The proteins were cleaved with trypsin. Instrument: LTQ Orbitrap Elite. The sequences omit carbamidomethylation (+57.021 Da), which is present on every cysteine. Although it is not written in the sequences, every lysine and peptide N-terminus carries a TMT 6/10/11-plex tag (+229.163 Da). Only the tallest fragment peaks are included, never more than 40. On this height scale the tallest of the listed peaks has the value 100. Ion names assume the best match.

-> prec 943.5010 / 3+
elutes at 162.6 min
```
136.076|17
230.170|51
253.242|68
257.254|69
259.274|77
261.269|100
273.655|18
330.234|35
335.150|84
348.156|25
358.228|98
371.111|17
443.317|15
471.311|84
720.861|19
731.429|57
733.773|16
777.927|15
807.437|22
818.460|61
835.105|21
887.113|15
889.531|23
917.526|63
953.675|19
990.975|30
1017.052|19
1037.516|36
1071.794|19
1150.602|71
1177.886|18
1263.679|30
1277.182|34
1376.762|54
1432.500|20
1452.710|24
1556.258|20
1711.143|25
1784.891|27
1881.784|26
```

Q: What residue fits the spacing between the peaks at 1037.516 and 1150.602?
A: Gap of 113.086 observed, consistent with residue mass 113.084 for leucine or isoleucine (L/I).

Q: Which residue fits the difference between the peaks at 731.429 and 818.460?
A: The match is serine (S): gap 87.031, residue mass 87.032.

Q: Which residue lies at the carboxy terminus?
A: Arginine, written R.

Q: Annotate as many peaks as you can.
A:
- y2 +CR, 335.150
- y4 +KD, 807.437
- y6 +TE, 1037.516
- y7 +L, 1150.602
- y8 +L, 1263.679
- y9 +L, 1376.762
- b1 +Q, 358.228
- b2 +I, 471.311
- b4 +PY, 731.429
- b5 +S, 818.460
- b6 +V, 917.526
- b10, 1452.710
- a1, 330.234
- a2, 443.317
- a6, 889.531
- internal PYS, 348.156
- immonium Y, 136.076
- whole tag, 230.170

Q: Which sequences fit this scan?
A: QIPYSVQEYDLLLTEKDCR [0.99]